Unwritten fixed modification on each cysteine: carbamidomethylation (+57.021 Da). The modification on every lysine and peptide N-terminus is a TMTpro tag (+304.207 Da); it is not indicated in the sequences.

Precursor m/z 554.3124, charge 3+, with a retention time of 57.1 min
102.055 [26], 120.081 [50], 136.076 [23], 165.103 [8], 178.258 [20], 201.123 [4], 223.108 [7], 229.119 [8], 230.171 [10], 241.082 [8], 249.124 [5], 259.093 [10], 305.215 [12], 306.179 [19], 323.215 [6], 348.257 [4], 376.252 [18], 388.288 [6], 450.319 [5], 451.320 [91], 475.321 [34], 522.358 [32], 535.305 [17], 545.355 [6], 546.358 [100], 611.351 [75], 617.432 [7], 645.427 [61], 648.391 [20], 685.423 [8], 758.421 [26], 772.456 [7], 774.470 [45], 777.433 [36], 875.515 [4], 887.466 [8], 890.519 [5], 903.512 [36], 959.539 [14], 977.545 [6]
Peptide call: AVAVEEFCK (secure, 99%)
Formula: C62[13C]14H123N13[15N]4O21S | Precursor mass error: +0.1 ppm | Intensity explained: 73% | Cleavages seen: 8 of 8 | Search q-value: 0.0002 | Species: Mus musculus | Observed mass: 1659.915 Da | Residues whose order the peaks leave open: none
Marked peaks: 102.055 = immonium E; 120.081 = immonium F; 201.123 = VE-CO internal; 229.119 = VE internal; 241.082 = EE-H2O internal; 259.093 = EE internal; 305.215 = intact tag; 306.179 = y2++; 348.257 = a1; 376.252 = b1; 451.320 = y1; 475.321 = b2; 546.358 = b3; 611.351 = y2; 617.432 = a4; 645.427 = b4; 758.421 = y3; 774.470 = b5; 875.515 = a6; 887.466 = y4; 903.512 = b6

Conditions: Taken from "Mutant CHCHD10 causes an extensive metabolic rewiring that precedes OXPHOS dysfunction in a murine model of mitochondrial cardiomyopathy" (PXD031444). The analysed material came from Mus musculus. The protein sample was treated with trypsin for digestion. The instrument in this experiment was Orbitrap Fusion Lumos; ions were fragmented by HCD.